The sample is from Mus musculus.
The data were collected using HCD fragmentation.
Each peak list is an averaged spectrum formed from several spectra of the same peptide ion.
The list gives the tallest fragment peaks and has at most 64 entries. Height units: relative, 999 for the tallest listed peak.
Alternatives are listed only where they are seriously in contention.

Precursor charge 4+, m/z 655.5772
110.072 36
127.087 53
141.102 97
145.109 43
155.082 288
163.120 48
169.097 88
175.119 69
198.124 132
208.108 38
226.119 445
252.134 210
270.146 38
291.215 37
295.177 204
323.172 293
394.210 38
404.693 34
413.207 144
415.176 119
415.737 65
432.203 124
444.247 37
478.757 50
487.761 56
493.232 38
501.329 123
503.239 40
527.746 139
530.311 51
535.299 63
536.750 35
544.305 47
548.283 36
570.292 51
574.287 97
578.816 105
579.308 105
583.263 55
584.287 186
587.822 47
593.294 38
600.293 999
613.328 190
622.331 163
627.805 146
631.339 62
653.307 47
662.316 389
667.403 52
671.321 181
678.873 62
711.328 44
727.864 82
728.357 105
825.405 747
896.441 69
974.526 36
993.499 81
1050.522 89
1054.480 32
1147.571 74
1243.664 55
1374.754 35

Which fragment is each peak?
y5+ at 600.293, y7+ at 825.405, internal-PQ at 226.119, internal-PQP at 323.172, internal-PG at 155.082, internal-PGP at 252.134, b9-H2O++ at 584.287, b11-H2O++ at 671.321, b10-H2O++ at 627.805, y7++ at 413.207, b8-H2O++ at 527.746, internal-PQ-CO at 198.124, y3+ at 432.203, b3+ at 501.329, y3-NH3+ at 415.176, y6+ at 728.357, internal-PA-CO at 141.102, y11++ at 574.287, y10+ at 1050.522, internal-PA at 169.097, b12-H2O++ at 727.864, y9+ at 993.499, y11+ at 1147.571, y1+ at 175.119, y8+ at 896.441, b6-H3PO4++ at 415.737, b11-H3PO4++ at 631.339, b8-H3PO4++ at 487.761, y5-NH3+ at 583.263, internal-PG-CO at 127.087, b5-H3PO4+ at 667.403, b10-H3PO4++ at 587.822, b9-H3PO4++ at 544.305, y6-NH3+ at 711.328, cleaved tag at 145.109, y4+ at 503.239, b7++ at 493.232, internal-PAPQ at 394.210, b9++ at 593.294, b7-H3PO4++ at 444.247, b8-H3PO4+ at 974.526, internal-PGPAPQ at 548.283, b12-H3PO4+ at 1374.754, b8++ at 536.750, y7-NH3++ at 404.693, b8-H2O+ at 1054.480

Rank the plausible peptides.
* [+144.1021]-LSRPS[+79.9663]YGSISSLPGPAPQPAPC[+57.0215]R [95%]

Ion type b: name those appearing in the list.
b3, b7, b8 and b9.